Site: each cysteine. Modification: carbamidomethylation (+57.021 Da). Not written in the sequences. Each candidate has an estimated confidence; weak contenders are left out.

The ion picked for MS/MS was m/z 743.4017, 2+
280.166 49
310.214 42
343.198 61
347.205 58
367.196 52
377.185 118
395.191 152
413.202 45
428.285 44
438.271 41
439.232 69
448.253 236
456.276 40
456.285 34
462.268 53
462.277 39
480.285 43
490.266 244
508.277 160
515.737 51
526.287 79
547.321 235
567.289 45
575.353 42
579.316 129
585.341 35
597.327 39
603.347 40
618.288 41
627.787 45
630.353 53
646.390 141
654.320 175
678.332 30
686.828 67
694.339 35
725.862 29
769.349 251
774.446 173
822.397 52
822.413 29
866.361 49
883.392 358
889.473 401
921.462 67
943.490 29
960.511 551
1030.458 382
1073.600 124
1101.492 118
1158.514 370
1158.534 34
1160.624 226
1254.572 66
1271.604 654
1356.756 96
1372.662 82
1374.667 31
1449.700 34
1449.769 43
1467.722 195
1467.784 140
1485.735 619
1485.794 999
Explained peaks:
y3 347.205
y4 448.253
y5 547.321
y6 646.390
y7 774.446
y8 889.473
y9 960.511
y10 1073.600
y11 1160.624
y12^2 630.353
y13 1356.756
b4 413.202
b5 526.287
b6 597.327
y9-NH3 943.490
b4-H2O 395.191
b5-H2O 508.277
b6-H2O 579.316
b7-H2O 694.339
b8-H2O 822.397
b9-H2O 921.462
precursor 1485.794
Match: EPVSLADQVVTATR - very high
Precursor mass error: +3.6 ppm | Cleavages seen: 11 of 13 | Order taken from the database: A12-R14

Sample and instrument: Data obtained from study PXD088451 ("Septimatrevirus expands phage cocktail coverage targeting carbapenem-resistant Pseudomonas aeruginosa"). Digestion: trypsin. The mass spectrometer used for acquisition was timsTOF HT.